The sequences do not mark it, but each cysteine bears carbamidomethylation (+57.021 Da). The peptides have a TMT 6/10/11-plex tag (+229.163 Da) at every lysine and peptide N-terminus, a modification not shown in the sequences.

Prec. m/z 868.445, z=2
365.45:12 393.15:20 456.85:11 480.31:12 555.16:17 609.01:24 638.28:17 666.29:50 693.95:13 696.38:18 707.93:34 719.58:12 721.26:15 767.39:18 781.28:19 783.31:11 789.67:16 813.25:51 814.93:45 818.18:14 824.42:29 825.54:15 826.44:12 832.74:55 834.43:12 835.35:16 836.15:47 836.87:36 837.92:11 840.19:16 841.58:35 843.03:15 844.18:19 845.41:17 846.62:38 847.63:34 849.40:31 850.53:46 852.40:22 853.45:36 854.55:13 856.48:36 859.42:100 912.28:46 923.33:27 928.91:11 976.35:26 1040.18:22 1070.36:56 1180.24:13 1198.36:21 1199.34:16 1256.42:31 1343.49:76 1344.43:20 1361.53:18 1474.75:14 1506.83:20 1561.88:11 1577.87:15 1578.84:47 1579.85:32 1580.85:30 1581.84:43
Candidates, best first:
1) YSGEFVQSAYLSR (firm, 99%)
Matched intensity: 35%; Bond coverage: 7 of 12; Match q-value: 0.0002; Protein match: Mediator of RNA polymerase II transcription subunit 12 (MED12, Q93074); Position in protein: 283-295; Taxon: Homo sapiens; Observed mass: 1734.875 Da
Marked peaks:
- 393.15: b1
- 638.28: a4
- 666.29: b4
- 813.25: b5
- 824.42: y7
- 825.54: y7 isotope
- 859.42: precursor-18^2
- 912.28: b6
- 923.33: y8
- 1070.36: y9
- 1198.36: b9
- 1199.34: b9 isotope
- 1256.42: y11
- 1343.49: y12
- 1344.43: y12 isotope
- 1361.53: b10

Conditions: Species: Homo sapiens. Recorded for this sample: run type: fraction series; material: hiPSC-derived pancreatic endocrine cells and adult pancreatic islets (mixed in TMT pool); extract: basic pH reversed-phase peptide fraction. Enzyme: trypsin. Instrument = Orbitrap Fusion; fragmentation = CID. Fragments were measured at unit resolution, so match them within 0.5 m/z.